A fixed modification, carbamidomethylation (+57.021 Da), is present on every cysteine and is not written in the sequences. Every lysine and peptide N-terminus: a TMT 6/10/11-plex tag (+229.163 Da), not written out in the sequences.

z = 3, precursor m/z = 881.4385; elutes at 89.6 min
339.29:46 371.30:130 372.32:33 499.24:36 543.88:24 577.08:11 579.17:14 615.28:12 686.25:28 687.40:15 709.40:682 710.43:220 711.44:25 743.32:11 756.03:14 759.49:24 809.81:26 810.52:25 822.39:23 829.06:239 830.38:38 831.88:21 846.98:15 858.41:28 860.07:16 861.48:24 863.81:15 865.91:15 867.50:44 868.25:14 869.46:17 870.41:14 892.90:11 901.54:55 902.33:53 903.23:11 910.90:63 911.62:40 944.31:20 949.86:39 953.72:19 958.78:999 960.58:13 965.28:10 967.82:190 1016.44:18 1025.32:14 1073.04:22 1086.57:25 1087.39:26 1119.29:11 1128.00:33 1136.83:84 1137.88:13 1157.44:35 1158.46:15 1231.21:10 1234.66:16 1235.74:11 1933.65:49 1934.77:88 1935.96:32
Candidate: GGAEAAGSAGGAAGGDMTDSIPLQPVR
Est. probability: 99%
Lower-ranked matches: none
Monoisotopic mass: 2641.2969 Da
Intensity explained: 72%
Backbone bonds with an ion: 12 of 26
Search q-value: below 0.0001
Protein match: Phospholipid-transporting ATPase (Atp9a, Q6DI68)
Organism: Mus musculus
Measured neutral mass: 2641.294 Da
Residues the ladder does not order: G1-A6, G7-S8, G10-A12, G14-M17, P22-L23, P25-R27
Identified fragments:
y3	371.30
y3 M+1	372.32
y4	499.24
b6	686.25
b6 M+1	687.40
y6	709.40
y6 M+1	710.43
b17²⁺	759.49
b18²⁺	809.81
y7	822.39
b8	830.38
b19-H2O²⁺	858.41
b19²⁺	867.50
b9	901.54
b20²⁺	910.90
b21-H2O²⁺ or b10	958.78
b21²⁺	967.82
b12	1086.57
b24²⁺	1136.83
b13	1157.44
b13 M+1	1158.46
b21	1933.65

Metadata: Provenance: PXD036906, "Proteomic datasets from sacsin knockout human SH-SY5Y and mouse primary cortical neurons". Organism: Mus musculus. Peptides were produced with trypsin as the protease. Fragmentation | CID. Fragment masses are of low resolution, good to about 0.5 m/z.